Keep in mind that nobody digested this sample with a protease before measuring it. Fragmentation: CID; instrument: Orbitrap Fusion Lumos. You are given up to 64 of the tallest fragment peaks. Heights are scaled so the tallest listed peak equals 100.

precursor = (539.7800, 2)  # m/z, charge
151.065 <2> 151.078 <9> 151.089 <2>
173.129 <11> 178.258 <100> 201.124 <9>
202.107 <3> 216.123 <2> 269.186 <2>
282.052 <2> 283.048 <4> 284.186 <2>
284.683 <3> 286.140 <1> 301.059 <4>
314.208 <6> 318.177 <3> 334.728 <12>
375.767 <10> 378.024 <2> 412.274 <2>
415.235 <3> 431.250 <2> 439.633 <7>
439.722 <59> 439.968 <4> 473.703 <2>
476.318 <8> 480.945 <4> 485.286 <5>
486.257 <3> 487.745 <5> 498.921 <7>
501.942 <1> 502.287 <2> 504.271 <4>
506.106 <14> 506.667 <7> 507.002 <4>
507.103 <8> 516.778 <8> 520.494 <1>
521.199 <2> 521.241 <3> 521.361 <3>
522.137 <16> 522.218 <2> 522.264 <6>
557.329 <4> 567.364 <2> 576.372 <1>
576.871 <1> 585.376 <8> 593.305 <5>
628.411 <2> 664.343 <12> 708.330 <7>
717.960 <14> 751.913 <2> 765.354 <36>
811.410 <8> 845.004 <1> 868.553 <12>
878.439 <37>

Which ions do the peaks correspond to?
{"y3 +NGK": 318.18, "y5 +FQ": 593.31, "y6 +D": 708.33, "y7 +G": 765.35, "y8 +I": 878.44, "y8^2": 439.72, "b2 +SI": 201.12, "b3 +I": 314.21, "b5 +GD": 486.26, "a2": 173.13, "internal IGD": 286.14}

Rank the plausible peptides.
SIIGDFQNGK (99%)

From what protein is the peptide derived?
von Willebrand factor (VWF, P04275), residues 71 to 80.

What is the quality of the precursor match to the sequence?
Compared with the calculated m/z (539.7800), the error amounts to 0.0 ppm.

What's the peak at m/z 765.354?
m/z: 765.354 | Ion: y7 | Description: the last 7 residues (GDFQNGK), charge 1+

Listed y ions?
y3, y5, y6, y7 and y8.